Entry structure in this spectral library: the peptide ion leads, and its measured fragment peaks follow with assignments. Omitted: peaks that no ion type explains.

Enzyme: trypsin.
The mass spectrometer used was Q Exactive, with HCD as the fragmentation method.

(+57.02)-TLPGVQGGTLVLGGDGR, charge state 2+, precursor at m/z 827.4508
131.0815;7.67 = a1
155.0813;6.68 = internal PG
158.0922;6.75 = y1-NH3
175.1190;4.46 = y1
200.1388;3.35 = internal VQ-CO
228.1341;2.55 = internal VQ
232.1402;10.52 = y2
244.1654;49.98 = a2
254.1495;9.80 = b2-H2O
272.1598;13.26 = b2
382.2083;11.41 = internal PGVQ
439.2278;1.78 = internal PGVQG
461.2098;7.05 = y5
525.2982;1.28 = b5
556.2983;1.23 = y12-H2O^2+
574.2944;8.40 = y6
673.3633;5.35 = y7
682.8693;5.38 = y15-H2O^2+
691.8723;100.00 = y15^2+
710.3759;1.38 = b7
748.4155;2.30 = y16^2+
786.4478;2.81 = y8
887.5011;2.01 = y9
944.5228;4.23 = y10
1001.5364;17.97 = y11
1112.5774;2.65 = y12-NH3
1129.5955;13.12 = y12
1228.6689;1.93 = y13
1285.6854;3.90 = y14
1365.7083;1.23 = y15-NH3
1382.7389;46.85 = y15
Est. probability: 0.85

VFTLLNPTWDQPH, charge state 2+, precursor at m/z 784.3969
120.0810;37.79 = Imm-F
156.0767;13.85 = y1
219.1491;27.54 = a2
247.1441;31.18 = b2
253.1297;29.47 = y2
330.1814;35.40 = b3-H2O
348.1921;40.53 = b3
364.1594;11.88 = y3-NH3
443.2657;27.78 = b4-H2O
496.2131;15.10 = y4
682.2953;13.28 = y5
880.3941;100.00 = y7
994.4369;51.76 = y8
1107.5222;29.49 = y9
Est. probability: 0.99